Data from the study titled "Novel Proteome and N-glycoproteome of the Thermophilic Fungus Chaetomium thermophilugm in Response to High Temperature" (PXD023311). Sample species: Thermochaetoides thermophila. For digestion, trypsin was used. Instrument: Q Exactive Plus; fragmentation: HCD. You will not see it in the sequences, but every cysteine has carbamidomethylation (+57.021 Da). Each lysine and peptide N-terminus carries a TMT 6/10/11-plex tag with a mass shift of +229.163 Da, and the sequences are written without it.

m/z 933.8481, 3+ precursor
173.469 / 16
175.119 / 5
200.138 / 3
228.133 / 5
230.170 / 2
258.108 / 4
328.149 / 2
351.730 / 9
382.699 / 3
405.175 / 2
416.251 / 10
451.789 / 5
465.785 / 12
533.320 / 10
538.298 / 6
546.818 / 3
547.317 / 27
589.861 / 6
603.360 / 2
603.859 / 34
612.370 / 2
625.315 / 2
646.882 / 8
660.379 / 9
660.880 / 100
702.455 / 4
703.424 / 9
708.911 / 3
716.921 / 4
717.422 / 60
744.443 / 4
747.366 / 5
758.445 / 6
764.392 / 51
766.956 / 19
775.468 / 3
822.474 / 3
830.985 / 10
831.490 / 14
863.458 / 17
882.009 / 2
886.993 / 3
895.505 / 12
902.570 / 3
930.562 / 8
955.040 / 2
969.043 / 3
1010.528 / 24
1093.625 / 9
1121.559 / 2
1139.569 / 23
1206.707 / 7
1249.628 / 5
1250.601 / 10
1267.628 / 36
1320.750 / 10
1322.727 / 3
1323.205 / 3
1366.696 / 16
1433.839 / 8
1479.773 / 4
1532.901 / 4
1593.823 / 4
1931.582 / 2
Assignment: KDEVYLNLVQEFVPETVYR [0.99]
Elemental formula: C124[13C]8H205N27[15N]2O37
Monoisotopic mass: 2798.5260 Da
From protein: Glycogen synthase kinase 3-like protein (CTHT_0061960, G0SE04)
Protein's organism: Chaetomium thermophilum
Observed mass: 2798.522 Da
Order not shown by the fragments: K1-D2, P14-E15, T16-Y18
Ion assignments: 660.880 -> b7++ | 717.422 -> b8++ | 764.392 -> y6 | 1267.628 -> y10 | 603.859 -> b6++ | 547.317 -> b5++ | 1010.528 -> y8 | 1139.569 -> y9 | 766.956 -> b9++ | 863.458 -> y7 | 1366.696 -> y11 | 831.490 -> b3 | 895.505 -> b11++ | 465.785 -> b4++ | 830.985 -> b10++ | 1320.750 -> b7 | 416.251 -> b3++ | 1250.601 -> y10-NH3 | 1093.625 -> b5 | 351.730 -> b2++ | 930.562 -> b4 | 1433.839 -> b8 | 1206.707 -> b6 | 538.298 -> y4 | 758.445 -> b9-NH3++ | 228.133 -> internal LN | 175.119 -> y1 | 1249.628 -> y10-H2O | 747.366 -> y6-NH3 | 1532.901 -> b9 | 702.455 -> b2 | 1479.773 -> y12 | 258.108 -> internal QE | 1593.823 -> y13 | 902.570 -> a4 | 886.993 -> b11-NH3++ | 382.699 -> y6++ | 200.138 -> internal LN-CO | 708.911 -> b8-NH3++ | 822.474 -> b10-NH3++ | 969.043 -> b12++ | 405.175 -> internal QEF | 1121.559 -> y9-H2O | 230.170 -> intact tag | 625.315 -> y10-H2O++ | 328.149 -> internal PET